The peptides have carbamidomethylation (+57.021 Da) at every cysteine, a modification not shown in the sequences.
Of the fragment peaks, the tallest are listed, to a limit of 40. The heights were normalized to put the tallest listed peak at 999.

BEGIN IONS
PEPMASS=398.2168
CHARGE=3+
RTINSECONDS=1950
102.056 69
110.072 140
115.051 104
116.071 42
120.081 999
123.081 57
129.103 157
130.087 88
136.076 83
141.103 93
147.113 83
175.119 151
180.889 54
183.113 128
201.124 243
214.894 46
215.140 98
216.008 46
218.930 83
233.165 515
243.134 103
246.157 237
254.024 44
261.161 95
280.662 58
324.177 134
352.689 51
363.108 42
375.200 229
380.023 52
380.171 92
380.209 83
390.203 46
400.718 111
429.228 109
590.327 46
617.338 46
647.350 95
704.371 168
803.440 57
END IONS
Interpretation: FIEVSK[GG]EAR
Certainty: very high, 99%
PTMs: a diglycine remnant of ubiquitin on K6
Elemental formula: C52H85N15O17
Monoisotopic mass: 1191.6248 Da
Explained intensity: 57%
Bonds covered: 7 of 8
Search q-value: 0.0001
Protein match: Patatin-like phospholipase domain-containing protein 2 (PNPLA2, Q96AD5)
Protein positions: 69-77
Protein's organism: Homo sapiens
Observed mass: 1191.629 Da
Stretches of unproven order: F1-I2
What each peak is:
Imm-E 102.056
Imm-F 120.081
y1+ 175.119
internal IE-CO 215.140
a2+ 233.165
internal IE 243.134
y2+ 246.157
b2+ 261.161
y5++ 352.689
y3+ 375.200
b3+ 390.203
b6-H2O++ 400.718
y4+ 617.338
y5+ 704.371
y6+ 803.440

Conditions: This sample is of Homo sapiens origin. The sample: strain: U2OS; material: cells; treatment: MG132 (proteasome inhibitor); dose: 10 µM; time: 4 h; medium: DMEM with 10% fetal bovine serum; extract: diGly (K-ε-GG) antibody enrichment; fraction: pool P1. Digested with trypsin. The instrument was Q Exactive, and the fragmentation method was HCD.